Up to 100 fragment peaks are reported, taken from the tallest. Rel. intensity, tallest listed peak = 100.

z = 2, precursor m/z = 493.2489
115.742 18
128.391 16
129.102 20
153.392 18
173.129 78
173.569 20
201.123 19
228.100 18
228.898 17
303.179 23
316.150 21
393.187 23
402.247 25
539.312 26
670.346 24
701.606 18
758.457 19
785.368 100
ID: TVDMHVQR (99%)
Mods: none
Chemical formula: C40H68N14O13S
Explained intensity: 67%
Bond coverage: 5 of 7
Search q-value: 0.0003
From protein: Stage 0 sporulation protein A homolog (CPZ25_007760, A0A4V1GLW7)
Protein positions: 195-202
Matched peaks: y2 303.179; y3 402.247; y4 539.312; y5 670.346; y6 785.368; y6^2+ 393.187; b2 201.123; b3 316.150; a2 173.129

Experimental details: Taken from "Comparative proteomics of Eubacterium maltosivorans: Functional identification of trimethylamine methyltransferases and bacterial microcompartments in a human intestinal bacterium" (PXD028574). The sample was sourced from Eubacterium maltosivorans. Sample details: material: cells; medium: basal medium with 2.5 g/L peptone and 2.5 g/L yeast extract; treatment: carnitine; dose: 20 mM; time: late exponential phase. The sample was digested using trypsin. Instrument: Orbitrap Exploris 480 (fragmentation by HCD).